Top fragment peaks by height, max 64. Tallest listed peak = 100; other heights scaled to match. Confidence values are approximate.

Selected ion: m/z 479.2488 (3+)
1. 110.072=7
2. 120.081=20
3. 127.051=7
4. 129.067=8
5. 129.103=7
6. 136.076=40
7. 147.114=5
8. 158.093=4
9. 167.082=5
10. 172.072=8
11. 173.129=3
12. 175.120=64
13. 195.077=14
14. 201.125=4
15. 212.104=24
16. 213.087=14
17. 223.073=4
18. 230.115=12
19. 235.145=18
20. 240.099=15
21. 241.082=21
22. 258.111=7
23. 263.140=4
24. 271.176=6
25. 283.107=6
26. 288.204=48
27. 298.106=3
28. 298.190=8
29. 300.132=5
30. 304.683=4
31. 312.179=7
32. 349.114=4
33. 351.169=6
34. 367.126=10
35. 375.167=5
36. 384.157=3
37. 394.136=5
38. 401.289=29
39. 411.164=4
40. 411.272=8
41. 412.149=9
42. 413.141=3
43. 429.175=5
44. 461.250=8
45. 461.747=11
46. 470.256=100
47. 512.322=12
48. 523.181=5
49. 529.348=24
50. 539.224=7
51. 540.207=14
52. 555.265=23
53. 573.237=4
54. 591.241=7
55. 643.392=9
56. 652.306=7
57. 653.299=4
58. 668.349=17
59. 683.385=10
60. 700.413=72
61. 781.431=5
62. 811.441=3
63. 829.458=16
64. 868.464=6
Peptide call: YVTGFSIIGGEHR
Match confidence: confident, 99%
PTMs: none
Elemental formula: C65H98N18O19
Monoisotopic mass: 1434.7256 Da
Cleavages seen: 7 of 12
Measured neutral mass: 1434.725 Da
Order taken from the database: Y1-V2, T3-F5, G9-E11
Marked peaks: y1 at 175.120, immonium Y at 136.076, y5 at 555.265, immonium F at 120.081, a2 at 235.145, y6 at 668.349, immonium H at 110.072, y2 at 312.179, y8 at 868.464, y7 at 781.431, y1-17 at 158.093, b2 at 263.140

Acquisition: Digest: trypsin. MS/MS fragmentation: HCD.